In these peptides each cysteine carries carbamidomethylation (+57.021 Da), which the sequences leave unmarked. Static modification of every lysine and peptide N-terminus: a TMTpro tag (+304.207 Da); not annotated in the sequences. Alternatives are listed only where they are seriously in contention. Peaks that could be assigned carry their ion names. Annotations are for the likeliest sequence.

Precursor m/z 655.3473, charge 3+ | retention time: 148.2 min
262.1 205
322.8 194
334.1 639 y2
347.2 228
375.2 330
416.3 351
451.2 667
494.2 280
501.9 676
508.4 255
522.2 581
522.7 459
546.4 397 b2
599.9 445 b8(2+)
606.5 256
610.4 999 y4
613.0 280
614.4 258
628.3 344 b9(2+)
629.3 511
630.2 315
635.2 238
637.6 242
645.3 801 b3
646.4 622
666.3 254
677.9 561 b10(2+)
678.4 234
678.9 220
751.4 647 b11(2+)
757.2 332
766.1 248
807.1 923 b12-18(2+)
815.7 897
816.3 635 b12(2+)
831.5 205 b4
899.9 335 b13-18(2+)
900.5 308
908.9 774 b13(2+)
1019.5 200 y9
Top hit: QIVWNGPVGVFEWE, probability 99%
Formula: C88[13C]7H135N19[15N]2O24
Precursor error: +1.8 ppm
Backbone bonds with an ion: 10 of 13
Taxon: Mus musculus
Neutral mass: 1963.020 Da
Cleavage: one end was not made by the enzyme

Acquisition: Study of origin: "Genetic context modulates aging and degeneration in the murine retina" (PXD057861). The sample under study is from Mus musculus. Conditions of this sample: material: retina; mixed conditions: nine mouse strains at 4, 12 and 18 months, both sexes, plus pooled carrier channel. Proteolysis was carried out with trypsin. Spectra were acquired by CID fragmentation; the instrument was Orbitrap Eclipse. Fragment masses are of low resolution, good to about 0.5 m/z.